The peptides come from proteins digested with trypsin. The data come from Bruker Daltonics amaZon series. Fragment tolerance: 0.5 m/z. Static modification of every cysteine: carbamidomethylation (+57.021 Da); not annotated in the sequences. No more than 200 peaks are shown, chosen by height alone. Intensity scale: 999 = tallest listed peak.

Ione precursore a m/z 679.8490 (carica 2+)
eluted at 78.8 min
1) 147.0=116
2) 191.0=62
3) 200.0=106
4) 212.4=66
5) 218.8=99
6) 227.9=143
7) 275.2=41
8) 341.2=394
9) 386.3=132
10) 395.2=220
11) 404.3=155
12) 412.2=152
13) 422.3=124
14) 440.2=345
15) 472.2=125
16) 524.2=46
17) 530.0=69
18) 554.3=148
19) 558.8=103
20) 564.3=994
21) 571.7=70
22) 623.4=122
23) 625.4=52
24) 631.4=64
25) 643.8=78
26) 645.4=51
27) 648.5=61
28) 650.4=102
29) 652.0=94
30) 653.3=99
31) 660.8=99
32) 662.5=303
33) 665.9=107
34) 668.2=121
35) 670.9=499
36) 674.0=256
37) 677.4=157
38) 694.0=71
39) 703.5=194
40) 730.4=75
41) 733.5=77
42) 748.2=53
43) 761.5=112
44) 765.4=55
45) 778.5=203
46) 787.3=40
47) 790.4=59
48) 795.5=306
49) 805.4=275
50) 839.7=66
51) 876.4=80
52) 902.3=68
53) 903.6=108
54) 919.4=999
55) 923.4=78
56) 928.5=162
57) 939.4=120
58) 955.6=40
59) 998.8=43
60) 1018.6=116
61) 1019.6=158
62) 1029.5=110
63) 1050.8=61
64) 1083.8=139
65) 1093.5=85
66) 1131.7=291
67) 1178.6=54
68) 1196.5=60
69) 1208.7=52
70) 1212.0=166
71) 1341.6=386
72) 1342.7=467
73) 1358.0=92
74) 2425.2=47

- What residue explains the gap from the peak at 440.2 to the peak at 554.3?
  Observed difference: 114.1. Matching residue: asparagine (N). Residue mass: 114.0.

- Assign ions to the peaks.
  147.0 [y1 +K], 275.2 [y2 +Q], 404.3 [y3 +E], 564.3 [y4 +C], 677.4 [y5 +I], 805.4 [y6 +Q], 919.4 [y7 +N], 1018.6 [y8 +V], 1131.7 [y9 +L], 623.4 [y10(2+) +N], 341.2 [b3 +INL], 440.2 [b4 +V], 554.3 [b5 +N], 795.5 [b7 +QI], 955.6 [b8 +C], 386.3 [y3-H2O], 787.3 [y6-H2O], 422.3 [b4-H2O], 778.5 [b7-NH3], 200.0 [a2], 412.2 [a4], 670.9 [parent-H2O(2+)]

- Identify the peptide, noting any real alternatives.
  INLVNQICEQK
Estimated probability: 99%
Could also be: nothing close